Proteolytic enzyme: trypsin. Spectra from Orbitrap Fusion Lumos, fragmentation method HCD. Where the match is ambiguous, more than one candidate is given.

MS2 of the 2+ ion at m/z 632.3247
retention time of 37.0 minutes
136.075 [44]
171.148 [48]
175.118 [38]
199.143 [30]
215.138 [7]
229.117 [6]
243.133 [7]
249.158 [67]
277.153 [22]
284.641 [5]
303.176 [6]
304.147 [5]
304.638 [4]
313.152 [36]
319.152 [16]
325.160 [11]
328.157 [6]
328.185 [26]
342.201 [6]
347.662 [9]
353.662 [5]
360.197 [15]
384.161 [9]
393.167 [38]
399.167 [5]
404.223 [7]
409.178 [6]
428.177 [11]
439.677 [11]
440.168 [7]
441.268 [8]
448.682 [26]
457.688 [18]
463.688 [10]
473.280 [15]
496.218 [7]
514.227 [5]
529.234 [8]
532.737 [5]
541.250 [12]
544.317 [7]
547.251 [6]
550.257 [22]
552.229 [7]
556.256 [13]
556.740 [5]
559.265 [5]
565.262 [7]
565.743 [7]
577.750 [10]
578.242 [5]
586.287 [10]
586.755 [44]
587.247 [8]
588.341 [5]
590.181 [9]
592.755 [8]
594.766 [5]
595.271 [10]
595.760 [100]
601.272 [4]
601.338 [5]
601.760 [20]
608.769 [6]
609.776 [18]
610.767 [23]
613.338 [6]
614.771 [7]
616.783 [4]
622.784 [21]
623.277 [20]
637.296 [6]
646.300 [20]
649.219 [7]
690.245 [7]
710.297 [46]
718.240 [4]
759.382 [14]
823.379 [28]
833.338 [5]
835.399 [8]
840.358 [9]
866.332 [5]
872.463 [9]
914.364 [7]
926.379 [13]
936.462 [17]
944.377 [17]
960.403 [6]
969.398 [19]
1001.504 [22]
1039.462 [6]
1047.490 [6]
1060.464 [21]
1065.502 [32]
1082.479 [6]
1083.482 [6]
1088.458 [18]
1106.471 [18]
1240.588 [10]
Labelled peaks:
552.229	y4
710.297	y6 +SA
823.379	y7 +I
936.462	y8 +L
1065.502	y9 +E
199.143	b2 +VV
328.185	b3 +E
441.268	b4 +L
559.265	y5-CH4SO
646.300	y6-CH4SO
759.382	y7-CH4SO
872.463	y8-CH4SO
1001.504	y9-CH4SO
1047.490	y9-H2O
171.148	a2
Suggested sequence: VVELISAM[Oxidation]EEK
Reliability: confident
Not ruled out: nothing close
Molecular formula: C54H94N12O20S
Intensity explained: 22%
Neutral mass: 1262.635 Da